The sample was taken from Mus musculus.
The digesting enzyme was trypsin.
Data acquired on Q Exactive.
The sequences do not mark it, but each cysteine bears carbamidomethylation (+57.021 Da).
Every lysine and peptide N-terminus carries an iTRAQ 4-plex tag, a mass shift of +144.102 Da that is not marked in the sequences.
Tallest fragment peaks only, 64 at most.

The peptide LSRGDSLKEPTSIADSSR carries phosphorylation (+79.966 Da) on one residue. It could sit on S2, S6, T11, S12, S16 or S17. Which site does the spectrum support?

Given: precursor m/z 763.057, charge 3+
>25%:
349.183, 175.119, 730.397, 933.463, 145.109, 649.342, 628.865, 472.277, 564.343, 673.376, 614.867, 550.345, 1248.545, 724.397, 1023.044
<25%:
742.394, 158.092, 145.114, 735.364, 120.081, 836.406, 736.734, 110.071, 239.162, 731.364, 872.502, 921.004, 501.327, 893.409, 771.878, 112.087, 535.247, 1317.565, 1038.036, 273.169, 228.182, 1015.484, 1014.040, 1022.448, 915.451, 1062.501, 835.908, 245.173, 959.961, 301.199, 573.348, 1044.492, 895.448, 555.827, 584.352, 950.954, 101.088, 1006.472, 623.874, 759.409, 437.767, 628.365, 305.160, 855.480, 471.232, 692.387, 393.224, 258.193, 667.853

Position of the modification: S6. Written out: LSRGDS(ph)LKEPTSIADSSR. Checked against b3 at 501.327 and b5 at 673.376: S6 fits, no fit for S2. With the modification on S6 there is a fit to y12^2 at 724.397, y8 at 836.406 and y9 at 933.463; with it on T11 there is not. The ion evidence from y12^2 at 724.397, y7 at 735.364 and y9 at 933.463 matches a modified S6 and not a modification on S12.

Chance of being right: 0.99
Peaks accounted for:
m/z 349.18: y3
m/z 175.12: y1
m/z 730.40: precursor-H3PO4^3
m/z 933.46: y9
m/z 145.11: intact tag
m/z 628.87: b9-H3PO4^2
m/z 564.34: b8-H3PO4^2
m/z 673.38: b5
m/z 724.40: y12^2
m/z 742.39: b6-H3PO4
m/z 158.09: y1-NH3
m/z 735.36: y7
m/z 836.41: y8
m/z 921.00: b15-H3PO4^2
m/z 501.33: b3
m/z 112.09: imm R-NH3
m/z 535.25: y5
m/z 1015.48: y17^2
m/z 915.45: y9-H2O
m/z 1062.50: y10
m/z 1044.49: y10-H2O
m/z 1006.47: y17-H2O^2
m/z 855.48: b7-H3PO4
m/z 258.19: b1
m/z 667.85: y11^2